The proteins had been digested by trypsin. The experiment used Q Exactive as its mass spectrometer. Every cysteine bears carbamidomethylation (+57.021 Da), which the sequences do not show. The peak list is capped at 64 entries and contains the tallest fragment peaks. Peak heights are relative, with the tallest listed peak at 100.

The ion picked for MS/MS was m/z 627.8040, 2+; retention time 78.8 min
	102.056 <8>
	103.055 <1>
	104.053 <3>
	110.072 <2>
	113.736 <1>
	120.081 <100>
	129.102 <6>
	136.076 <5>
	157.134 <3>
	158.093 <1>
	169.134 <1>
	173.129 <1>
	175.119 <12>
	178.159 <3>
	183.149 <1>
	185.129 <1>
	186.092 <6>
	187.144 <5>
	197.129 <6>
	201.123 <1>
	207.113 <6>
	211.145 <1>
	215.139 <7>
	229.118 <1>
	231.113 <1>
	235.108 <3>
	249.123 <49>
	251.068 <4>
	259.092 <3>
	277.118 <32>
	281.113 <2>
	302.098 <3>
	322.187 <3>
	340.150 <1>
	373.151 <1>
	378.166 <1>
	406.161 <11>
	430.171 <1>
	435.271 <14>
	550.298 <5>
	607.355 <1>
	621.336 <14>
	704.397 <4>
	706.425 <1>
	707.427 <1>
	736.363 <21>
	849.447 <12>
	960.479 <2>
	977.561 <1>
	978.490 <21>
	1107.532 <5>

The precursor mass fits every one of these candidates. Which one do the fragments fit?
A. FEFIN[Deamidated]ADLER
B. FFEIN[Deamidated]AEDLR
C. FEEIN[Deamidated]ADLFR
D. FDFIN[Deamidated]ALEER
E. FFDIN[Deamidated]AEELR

Option C: FEEIN[Deamidated]ADLFR. In terms of matched b and y ions, the counts are 4 for A, 3 for B, 11 for C, 2 for D and 3 for E.

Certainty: almost certain
Marked peaks: imm. E 102.06, imm. F 120.08, y1-NH3 158.09, y1 175.12, int IN[Deamidated]-CO 201.12, int IN[Deamidated] 229.12, a2 249.12, int EE 259.09, b2 277.12, int N[Deamidated]AD 302.10, y2 322.19, a3 378.17, b3 406.16, y3 435.27, y4 550.30, y5 621.34, y6 736.36, y7 849.45, y8-H2O 960.48, y8 978.49, y9 1107.53